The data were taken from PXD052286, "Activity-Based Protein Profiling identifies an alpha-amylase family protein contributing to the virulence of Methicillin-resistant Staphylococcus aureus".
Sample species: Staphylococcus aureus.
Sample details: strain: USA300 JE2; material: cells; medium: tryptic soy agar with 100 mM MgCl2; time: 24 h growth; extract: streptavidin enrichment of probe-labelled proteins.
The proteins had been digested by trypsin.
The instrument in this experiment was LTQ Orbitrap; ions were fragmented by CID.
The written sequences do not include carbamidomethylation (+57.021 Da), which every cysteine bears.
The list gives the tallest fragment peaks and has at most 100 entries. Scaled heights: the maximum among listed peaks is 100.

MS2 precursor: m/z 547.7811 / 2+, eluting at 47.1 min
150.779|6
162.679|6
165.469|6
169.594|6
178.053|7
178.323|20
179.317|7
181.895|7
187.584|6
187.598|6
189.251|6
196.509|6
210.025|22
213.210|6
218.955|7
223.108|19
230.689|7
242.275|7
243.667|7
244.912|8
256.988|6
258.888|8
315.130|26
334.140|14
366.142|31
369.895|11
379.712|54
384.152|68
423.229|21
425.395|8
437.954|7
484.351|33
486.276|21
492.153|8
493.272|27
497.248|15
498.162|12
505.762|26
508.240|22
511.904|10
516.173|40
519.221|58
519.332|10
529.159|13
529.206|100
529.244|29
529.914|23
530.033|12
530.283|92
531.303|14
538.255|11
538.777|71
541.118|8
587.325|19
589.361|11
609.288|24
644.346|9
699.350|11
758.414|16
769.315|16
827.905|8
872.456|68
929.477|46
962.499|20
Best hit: VILCTGDIGF, 0.99
Modifications: only the fixed ones; Chemical formula: C49H79N11O15S; Monoisotopic mass: 1093.5478 Da; Error: -0.1 ppm; Explained intensity: 24%; From protein: Serine--tRNA ligase (serS, P61083); Taxon: Staphylococcus aureus; Measured neutral mass: 1093.548 Da
Peak annotations: y2 223.108, y5 508.240, y6 609.288, y7 769.315, b4 486.276, b5 587.325, b6 644.346, b8 872.456, b9 929.477, parent-H2O^2+ 538.777